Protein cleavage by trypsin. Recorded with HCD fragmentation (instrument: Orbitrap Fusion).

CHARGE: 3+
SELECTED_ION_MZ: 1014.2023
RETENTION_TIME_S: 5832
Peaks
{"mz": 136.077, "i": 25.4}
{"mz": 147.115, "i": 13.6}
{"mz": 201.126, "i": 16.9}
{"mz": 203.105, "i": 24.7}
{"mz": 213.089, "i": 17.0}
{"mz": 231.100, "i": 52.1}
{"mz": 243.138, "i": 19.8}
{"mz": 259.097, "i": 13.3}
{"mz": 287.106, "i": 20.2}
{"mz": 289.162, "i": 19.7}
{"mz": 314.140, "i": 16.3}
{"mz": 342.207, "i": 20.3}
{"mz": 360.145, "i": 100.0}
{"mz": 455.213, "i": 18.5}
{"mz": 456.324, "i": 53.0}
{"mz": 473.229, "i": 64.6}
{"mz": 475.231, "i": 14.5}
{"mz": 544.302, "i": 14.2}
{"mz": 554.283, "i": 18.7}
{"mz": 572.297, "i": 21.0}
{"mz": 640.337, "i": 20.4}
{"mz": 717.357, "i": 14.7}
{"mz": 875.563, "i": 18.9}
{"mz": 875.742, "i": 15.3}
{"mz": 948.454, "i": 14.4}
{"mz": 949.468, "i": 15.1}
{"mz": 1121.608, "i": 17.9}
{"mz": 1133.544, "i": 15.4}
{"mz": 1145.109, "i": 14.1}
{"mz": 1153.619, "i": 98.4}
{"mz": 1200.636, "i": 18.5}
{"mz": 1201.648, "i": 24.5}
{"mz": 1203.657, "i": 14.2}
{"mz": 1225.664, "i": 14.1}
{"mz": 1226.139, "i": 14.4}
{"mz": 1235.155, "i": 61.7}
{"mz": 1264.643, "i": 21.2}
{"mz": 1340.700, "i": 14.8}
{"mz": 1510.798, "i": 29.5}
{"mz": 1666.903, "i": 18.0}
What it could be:
1. TEELVYPDTVNLGVAVDTDHGLM(+15.99)VPVIK (probable, 90%)
Molecular formula: C135H218N32O45S; Calculated mass: 3039.5475 Da; Precursor mass error: +12.4 ppm; Explained intensity: 78%; Bonds covered: 11 of 27; Precursor neutral mass: 3039.585 Da; Stretches of unproven order: T1-E2, P7-L12, G13-V14, A15-V16, T18-V24, P25-I27
Identified fragments:
147.115,y1
456.324,y4
1225.664,y11
1340.700,y12
1510.798,y14
1666.903,y16
1153.619,y22²⁺
1235.155,y23²⁺
231.100,b2
360.145,b3
473.229,b4
572.297,b5
1145.109,y22-NH3²⁺
1226.139,y23-H2O²⁺
213.089,b2-H2O
455.213,b4-H2O
554.283,b5-H2O
717.357,b6-H2O
203.105,a2
544.302,a5
201.126,int TV
243.138,int EL
259.097,int EE
314.140,int PDT
342.207,int ELV
640.337,int PDTVNL
136.077,imm Y